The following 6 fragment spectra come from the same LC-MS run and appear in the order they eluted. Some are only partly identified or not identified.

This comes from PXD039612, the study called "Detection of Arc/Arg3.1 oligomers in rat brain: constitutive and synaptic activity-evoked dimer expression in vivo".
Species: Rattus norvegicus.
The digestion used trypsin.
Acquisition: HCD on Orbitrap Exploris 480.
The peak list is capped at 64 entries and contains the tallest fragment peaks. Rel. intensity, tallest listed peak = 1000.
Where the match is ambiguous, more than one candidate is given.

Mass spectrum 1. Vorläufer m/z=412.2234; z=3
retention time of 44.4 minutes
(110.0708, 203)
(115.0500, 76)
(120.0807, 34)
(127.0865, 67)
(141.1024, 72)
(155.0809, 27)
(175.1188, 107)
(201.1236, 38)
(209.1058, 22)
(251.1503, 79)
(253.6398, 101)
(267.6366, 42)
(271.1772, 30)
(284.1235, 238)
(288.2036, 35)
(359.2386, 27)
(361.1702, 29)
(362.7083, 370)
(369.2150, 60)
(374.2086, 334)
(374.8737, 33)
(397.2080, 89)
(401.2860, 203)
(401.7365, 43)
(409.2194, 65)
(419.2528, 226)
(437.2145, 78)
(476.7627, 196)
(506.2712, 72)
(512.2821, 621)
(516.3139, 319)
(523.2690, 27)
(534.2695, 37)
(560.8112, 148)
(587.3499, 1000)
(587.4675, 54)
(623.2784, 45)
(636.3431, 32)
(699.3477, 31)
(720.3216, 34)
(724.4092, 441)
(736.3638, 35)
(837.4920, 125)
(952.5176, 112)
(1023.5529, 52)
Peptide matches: {"GGPADLHADLLR": "99%"}
Modified residues: none; Termini: one end was not made by the enzyme
Peak identities:
y1 +R	175.1188
y2 +L	288.2036
y3 +L	401.2860
y4 +D	516.3139
y5 +A	587.3499
y6 +H	724.4092
y6²⁺	362.7083
y7 +L	837.4920
y7²⁺	419.2528
y8 +D	952.5176
y8²⁺	476.7627
y9 +A	1023.5529
y9²⁺	512.2821
y10²⁺ +P	560.8112
y10³⁺	374.2086
b2 +GG	115.0500
y2-NH3	271.1772
int. GP-CO	127.0865
int. GP	155.0809
int. LH	251.1503
int. PAD	284.1235
int. PADL	397.2080
int. ADLH	437.2145
int. PADLH	534.2695
imm(H)	110.0708

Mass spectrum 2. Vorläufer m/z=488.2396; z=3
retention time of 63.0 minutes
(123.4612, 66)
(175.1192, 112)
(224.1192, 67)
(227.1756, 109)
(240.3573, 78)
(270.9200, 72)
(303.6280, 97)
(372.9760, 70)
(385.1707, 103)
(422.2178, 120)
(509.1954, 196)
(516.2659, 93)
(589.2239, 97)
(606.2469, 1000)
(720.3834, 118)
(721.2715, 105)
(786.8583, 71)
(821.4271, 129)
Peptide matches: {"ILISDSLDPC(+71.04)C(+57.02)R": "40%", "another sequence or form": "60%"}
Peak identities:
y1 +R	175.1192
y3 +C(+71.04)C(+57.02)	509.1954
y4 +P	606.2469
y4²⁺	303.6280
y5 +D	721.2715
b2 +IL	227.1756
y4-NH3	589.2239

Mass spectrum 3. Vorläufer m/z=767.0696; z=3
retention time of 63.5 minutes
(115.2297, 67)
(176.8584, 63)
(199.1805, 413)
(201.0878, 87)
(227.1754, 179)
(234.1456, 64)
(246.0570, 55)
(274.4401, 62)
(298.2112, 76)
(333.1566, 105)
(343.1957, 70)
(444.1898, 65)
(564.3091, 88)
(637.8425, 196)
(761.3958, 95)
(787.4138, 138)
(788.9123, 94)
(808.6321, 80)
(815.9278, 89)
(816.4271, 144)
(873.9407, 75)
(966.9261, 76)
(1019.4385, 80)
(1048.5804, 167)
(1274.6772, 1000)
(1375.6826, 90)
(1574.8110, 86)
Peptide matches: {"IIAEGANGPTTPEADK(+57.02)IFLER": "25%", "IIAEGANGPTTPEAD(+57.02)KIFLER": "15%", "another sequence or form": "60%"}
Peak identities for the leading candidate:
y4	564.3091
y8	1048.5804
y10 +PE	1274.6772
y10²⁺	637.8425
y13²⁺ +PTT	787.4138
y14²⁺ +G	815.9278
b2 +II	227.1754
b3 +A	298.2112
a2	199.1805
p-NH3³⁺	761.3958
int. AE	201.0878
y14²⁺ isotope	816.4271

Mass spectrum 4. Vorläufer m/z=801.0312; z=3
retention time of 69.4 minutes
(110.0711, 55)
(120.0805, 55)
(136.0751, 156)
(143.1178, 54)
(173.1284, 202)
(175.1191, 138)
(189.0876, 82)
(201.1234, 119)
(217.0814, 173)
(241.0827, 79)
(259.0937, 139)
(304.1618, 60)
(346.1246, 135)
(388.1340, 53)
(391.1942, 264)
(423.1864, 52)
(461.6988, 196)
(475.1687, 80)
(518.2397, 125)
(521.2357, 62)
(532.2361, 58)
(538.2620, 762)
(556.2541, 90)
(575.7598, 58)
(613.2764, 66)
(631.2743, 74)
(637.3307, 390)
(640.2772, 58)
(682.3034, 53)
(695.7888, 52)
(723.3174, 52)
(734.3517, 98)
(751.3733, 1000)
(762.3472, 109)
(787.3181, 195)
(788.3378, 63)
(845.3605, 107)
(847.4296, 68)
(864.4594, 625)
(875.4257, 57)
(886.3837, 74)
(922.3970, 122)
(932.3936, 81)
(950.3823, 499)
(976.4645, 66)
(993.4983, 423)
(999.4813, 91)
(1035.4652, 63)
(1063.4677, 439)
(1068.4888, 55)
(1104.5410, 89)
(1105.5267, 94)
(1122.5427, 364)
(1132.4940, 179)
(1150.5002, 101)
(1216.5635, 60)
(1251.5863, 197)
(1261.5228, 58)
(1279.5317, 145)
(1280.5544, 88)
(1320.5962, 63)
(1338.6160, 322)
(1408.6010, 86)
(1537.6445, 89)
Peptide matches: {"TVM(+15.99)AHGC(+71.04)YLSEEELNVFSER": "80%", "TVMAH(+15.99)GC(+71.04)YLSEEELNVFSER": "5%"}
Peak identities for the leading candidate:
y1 +R	175.1191
y2 +E	304.1618
y3 +S	391.1942
y4 +F	538.2620
y5 +V	637.3307
y6 +N	751.3733
y7 +L	864.4594
y8 +E	993.4983
y9 +E	1122.5427
y10 +E	1251.5863
y11 +S	1338.6160
b2 +TV	201.1234
b5 +M(+15.99)AH	556.2541
b6 +G	613.2764
b7 +C(+71.04)	787.3181
b8 +Y	950.3823
b9 +L	1063.4677
b9²⁺	532.2361
b10 +S	1150.5002
b10²⁺	575.7598
b11 +E	1279.5317
b11²⁺	640.2772
b12 +E	1408.6010
b13 +E	1537.6445
y4-NH3	521.2357
y6-NH3	734.3517
y7-NH3	847.4296
y8-NH3	976.4645
y9-H2O	1104.5410
y9-NH3	1105.5267
y11-H2O	1320.5962
b8-CH4SO	886.3837
b10-H2O	1132.4940
b11-H2O	1261.5228
b11-H2O²⁺	631.2743
b12-H2O²⁺	695.7888
a2	173.1284
a8	922.3970
int. SE-CO	189.0876
int. SE	217.0814
int. EE-H2O	241.0827
int. EE	259.0937
int. SEE	346.1246
int. EEE	388.1340
int. SEEE	475.1687
imm(H)	110.0711
imm(F)	120.0805
imm(Y)	136.0751

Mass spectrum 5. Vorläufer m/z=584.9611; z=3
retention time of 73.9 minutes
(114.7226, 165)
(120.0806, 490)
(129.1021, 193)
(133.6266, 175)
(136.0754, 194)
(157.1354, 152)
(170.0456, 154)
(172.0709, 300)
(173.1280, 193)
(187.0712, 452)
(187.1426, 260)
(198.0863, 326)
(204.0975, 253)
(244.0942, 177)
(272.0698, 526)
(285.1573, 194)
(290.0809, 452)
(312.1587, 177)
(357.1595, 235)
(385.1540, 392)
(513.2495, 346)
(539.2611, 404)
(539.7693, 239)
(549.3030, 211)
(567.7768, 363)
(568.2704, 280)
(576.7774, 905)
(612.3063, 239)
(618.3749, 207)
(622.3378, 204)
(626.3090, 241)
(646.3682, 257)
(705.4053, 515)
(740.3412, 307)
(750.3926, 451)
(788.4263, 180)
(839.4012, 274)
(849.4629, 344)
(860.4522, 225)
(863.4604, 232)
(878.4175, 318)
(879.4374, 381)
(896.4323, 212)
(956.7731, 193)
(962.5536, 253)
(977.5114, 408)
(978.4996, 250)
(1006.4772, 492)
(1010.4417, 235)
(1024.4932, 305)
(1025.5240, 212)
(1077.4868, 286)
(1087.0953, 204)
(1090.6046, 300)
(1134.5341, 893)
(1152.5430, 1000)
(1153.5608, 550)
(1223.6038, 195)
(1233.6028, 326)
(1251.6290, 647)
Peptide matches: {"EC(+57.02)ISIHVGQAGVQIGNA": "99%"}
Modified residues: carbamidomethylation on C2; Termini: one end was not made by the enzyme
Peak identities:
y2 +NA	204.0975
b2 +EC(+57.02)	290.0809
b6	740.3412
b7 +V	839.4012
b8 +G	896.4323
b9 +Q	1024.4932
b11 +AG	1152.5430
b11²⁺	576.7774
b12 +V	1251.6290
b12²⁺	626.3090
y2-NH3	187.0712
y3-NH3	244.0942
b2-H2O	272.0698
b3-H2O	385.1540
b8-H2O	878.4175
b9-H2O	1006.4772
b10-H2O²⁺	539.2611
b11-H2O	1134.5341
b11-H2O²⁺	567.7768
b11-NH3²⁺	568.2704
b12-H2O	1233.6028
int. GN	172.0709
int. VGQ	285.1573

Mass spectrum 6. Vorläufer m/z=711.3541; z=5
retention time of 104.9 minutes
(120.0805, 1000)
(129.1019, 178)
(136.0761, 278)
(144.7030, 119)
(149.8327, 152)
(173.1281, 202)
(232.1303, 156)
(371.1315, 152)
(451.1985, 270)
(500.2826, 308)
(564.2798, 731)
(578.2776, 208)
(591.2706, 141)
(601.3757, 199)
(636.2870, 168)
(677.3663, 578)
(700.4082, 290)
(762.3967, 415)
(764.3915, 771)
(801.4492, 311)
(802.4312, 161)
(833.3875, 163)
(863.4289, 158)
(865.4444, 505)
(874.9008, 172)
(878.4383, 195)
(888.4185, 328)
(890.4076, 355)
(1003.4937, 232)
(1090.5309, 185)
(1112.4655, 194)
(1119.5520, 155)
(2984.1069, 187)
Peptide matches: {"KLSDQC(+57.02)TGLQGFLVFHSFGGGTGSGFTSLLM(+15.99)ER with an M+2 precursor": "90%"}
Modified residues: carbamidomethylation on C6 and oxidation on M31
Peak identities:
y3 +M(+15.99)ER	451.1985
y4 +L	564.2798
y5 +L	677.3663
y6 +S	764.3915
y7 +T	865.4444
b7	833.3875
b8 +G	890.4076
b9 +L	1003.4937
b20²⁺	1090.5309
y4-CH4SO	500.2826
y7-CH4SO	801.4492
imm(F)	120.0805